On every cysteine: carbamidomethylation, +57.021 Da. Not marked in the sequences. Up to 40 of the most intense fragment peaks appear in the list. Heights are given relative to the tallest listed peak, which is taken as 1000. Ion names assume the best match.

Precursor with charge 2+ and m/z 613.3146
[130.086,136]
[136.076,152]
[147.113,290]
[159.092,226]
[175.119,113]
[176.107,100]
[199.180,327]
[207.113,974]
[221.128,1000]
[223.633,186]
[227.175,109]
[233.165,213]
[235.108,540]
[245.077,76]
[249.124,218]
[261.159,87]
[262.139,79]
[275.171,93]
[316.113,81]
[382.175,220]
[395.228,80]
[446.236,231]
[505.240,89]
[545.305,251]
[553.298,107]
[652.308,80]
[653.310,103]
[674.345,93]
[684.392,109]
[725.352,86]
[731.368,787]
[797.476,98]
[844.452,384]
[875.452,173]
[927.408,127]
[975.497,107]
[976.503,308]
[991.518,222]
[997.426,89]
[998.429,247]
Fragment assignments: 147.113 -> y1, 275.171 -> y3, 446.236 -> y5, 545.305 -> y6, 674.345 -> y7, 731.368 -> y8, 844.452 -> y9, 991.518 -> y10, 235.108 -> b2, 382.175 -> b3, 130.086 -> y1-NH3, 207.113 -> a2, 233.165 -> FL-CO internal, 261.159 -> FL internal
Plausible peptides: {"SFFLGEVGNGAK": "confident, 99%"}
Modified residues: none
Molecular formula: C56H84N14O17
Theoretical neutral mass: 1224.6139 Da
Protein's organism: Cajanus cajan
Residues the ladder does not order: S1-F2, G8-N9, G10-A11

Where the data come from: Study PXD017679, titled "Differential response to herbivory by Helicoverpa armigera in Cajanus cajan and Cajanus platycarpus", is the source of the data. Biological source: Cajanus cajan. Recorded for this sample: material: leaf. The digesting enzyme was trypsin. MS instrument: Q Exactive HF.